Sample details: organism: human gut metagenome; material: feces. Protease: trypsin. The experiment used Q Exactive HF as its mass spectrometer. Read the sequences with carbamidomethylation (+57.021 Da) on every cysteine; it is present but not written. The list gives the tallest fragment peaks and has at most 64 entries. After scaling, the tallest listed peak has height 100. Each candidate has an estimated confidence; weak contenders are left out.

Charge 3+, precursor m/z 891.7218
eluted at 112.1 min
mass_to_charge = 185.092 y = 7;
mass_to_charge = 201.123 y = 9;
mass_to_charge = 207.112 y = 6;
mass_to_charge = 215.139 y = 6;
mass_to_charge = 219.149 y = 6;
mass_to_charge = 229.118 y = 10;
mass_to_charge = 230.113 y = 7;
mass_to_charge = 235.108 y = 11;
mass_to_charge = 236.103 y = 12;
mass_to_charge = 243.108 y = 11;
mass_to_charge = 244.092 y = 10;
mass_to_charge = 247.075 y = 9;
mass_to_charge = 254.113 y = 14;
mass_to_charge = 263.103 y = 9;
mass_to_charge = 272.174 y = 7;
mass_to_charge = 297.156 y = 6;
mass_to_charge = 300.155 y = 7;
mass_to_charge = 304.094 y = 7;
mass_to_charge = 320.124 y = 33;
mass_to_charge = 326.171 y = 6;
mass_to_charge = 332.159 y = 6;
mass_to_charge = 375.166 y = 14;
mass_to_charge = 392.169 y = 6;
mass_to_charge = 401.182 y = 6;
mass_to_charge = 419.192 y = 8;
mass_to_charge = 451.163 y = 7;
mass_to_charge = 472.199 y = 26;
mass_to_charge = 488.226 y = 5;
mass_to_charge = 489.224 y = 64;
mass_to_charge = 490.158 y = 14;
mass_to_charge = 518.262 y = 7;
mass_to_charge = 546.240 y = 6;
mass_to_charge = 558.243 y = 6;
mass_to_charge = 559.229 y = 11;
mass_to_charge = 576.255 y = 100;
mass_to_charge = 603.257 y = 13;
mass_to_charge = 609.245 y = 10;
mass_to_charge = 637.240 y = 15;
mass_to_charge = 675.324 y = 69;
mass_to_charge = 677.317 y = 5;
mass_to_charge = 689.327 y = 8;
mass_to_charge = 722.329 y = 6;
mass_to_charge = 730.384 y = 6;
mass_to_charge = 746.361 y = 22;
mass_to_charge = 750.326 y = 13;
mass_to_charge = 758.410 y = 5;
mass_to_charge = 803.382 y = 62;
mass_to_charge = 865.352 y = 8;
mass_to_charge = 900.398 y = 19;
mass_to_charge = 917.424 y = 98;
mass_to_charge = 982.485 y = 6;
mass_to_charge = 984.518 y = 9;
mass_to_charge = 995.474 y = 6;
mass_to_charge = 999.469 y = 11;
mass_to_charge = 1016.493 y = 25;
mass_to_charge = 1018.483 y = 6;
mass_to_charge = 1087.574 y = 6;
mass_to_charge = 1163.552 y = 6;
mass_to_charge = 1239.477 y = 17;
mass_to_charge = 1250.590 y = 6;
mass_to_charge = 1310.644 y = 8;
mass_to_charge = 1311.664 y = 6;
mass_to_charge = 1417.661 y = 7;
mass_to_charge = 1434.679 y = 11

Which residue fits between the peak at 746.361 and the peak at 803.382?
For a gap of 57.021, the match is glycine (G), with residue mass 57.021.

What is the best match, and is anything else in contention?
FDGMWIDMNEPSSFVNGAVSPGCR
Confidence: very strong, 99%
Next best: nothing close

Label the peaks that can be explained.
int PS = 185.092; int ID-CO = 201.123; int ID = 229.118; a2 = 235.108; int NGA = 243.108; int NE = 244.092; int DM = 247.075; b2 = 263.103; int DGM = 304.094; b3 = 320.124; y3 = 392.169; int PSSF = 419.192; b4 = 451.163; y4-NH3 = 472.199; y4 = 489.224; int DMNE = 490.158; int PSSFV = 518.262; int MWID = 546.240; y5-H2O = 558.243; y5-NH3 = 559.229; y5 = 576.255; a5 = 609.245; b5 = 637.240; y6 = 675.324; a6 = 722.329; y7 = 746.361; b6 = 750.326; y8 = 803.382; b7 = 865.352; y9-NH3 = 900.398; y9 = 917.424; y10-NH3 = 999.469; y10 = 1016.493; y11 = 1163.552; b10 = 1239.477; y12 = 1250.590; y14-NH3 = 1417.661; y14 = 1434.679

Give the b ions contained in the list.
b2, b3, b4, b5, b6, b7 and b10.

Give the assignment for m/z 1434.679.
The signal at m/z 1434.679 corresponds to y14, namely the last 14 residues (PSSFVNGAVSPGCR), charge 1+.

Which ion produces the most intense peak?
It is y5 at m/z 576.255: the last 5 residues (SPGCR), charge 1+.

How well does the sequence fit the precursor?
The m/z calculates to 891.7225, so the error is -0.8 ppm.